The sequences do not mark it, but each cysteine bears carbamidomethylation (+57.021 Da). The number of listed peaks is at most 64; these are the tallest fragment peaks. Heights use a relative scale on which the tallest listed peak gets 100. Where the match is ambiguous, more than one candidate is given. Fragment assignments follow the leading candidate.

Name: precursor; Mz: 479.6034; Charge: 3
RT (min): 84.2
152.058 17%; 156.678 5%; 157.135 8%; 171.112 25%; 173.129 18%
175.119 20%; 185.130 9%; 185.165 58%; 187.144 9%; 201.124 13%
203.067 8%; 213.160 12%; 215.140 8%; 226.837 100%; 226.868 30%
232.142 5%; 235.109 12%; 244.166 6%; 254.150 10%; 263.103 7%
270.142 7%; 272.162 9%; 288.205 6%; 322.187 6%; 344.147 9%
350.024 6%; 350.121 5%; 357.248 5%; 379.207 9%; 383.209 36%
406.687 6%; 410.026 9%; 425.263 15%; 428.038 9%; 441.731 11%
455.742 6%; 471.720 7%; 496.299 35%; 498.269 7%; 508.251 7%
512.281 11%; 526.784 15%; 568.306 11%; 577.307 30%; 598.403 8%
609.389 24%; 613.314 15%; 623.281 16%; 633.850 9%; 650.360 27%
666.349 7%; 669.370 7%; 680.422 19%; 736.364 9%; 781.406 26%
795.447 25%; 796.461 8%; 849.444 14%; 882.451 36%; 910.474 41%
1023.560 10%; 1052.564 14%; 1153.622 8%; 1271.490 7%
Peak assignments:
  882.451 y7
  577.307 y10++
  650.360 y5
  781.406 y6
  171.112 b2
  175.119 y1
  526.784 y9++
  1052.564 y9
  441.731 y7++
  568.306 y10-H2O++
  254.150 int LTG-H2O
  633.850 y11++
  272.162 int LTG
  1153.622 y10
  669.370 y12++
  498.269 y8++
  322.187 y2
Proposed sequence: VALTGLTMAEKFR (firm)
PTMs: none; Molecular formula: C64H109N17O18S; Calculated mass: 1435.7857 Da; Precursor error: +1.8 ppm; Intensity explained: 28%; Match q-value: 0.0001; Stretches of unproven order: A9-K11

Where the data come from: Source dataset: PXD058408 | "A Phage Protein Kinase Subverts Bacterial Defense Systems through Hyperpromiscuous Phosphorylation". Sampled organism(s): Escherichia coli. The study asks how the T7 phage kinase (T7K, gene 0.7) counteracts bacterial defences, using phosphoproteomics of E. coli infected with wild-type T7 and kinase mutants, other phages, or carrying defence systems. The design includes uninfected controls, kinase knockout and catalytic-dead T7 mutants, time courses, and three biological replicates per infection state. Enzyme used for proteolysis: trypsin. The fragments were produced by HCD.